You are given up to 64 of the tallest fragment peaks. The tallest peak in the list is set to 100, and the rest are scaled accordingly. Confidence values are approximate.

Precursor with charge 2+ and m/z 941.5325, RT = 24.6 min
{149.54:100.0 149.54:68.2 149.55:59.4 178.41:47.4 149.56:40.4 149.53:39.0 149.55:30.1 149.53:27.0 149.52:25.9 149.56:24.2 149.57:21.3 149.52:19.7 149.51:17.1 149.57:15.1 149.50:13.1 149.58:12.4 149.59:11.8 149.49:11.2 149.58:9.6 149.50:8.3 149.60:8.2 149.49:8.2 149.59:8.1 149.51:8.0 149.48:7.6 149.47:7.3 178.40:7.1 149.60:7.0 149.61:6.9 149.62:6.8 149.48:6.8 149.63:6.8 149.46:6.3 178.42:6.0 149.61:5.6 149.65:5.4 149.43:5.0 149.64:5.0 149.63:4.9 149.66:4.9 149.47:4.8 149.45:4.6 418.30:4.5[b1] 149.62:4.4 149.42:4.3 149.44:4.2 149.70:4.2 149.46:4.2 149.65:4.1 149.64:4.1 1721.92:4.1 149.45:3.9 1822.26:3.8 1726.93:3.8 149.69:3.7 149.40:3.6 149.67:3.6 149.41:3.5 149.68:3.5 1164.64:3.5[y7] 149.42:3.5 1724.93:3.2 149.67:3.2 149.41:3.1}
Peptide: (tmtpro)-LYHNEVEIEK(tmtpro), probability 60%
Neutral mass: 1881.050 Da

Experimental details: Source species: Homo sapiens. HCT116 NP-40 lysates treated 30 min with 1 mM metabolite or water, heated 48-58 °C, soluble fraction pooled, SP3 trypsin/LysC digestion, TMTpro labelling, basic RP fractionation (12 fractions), nanoLC-MS/MS on Orbitrap Fusion Lumos, HCD MS2. Protein cleavage by trypsin. The mass spectrometer used was Orbitrap Fusion Lumos, with HCD as the fragmentation method.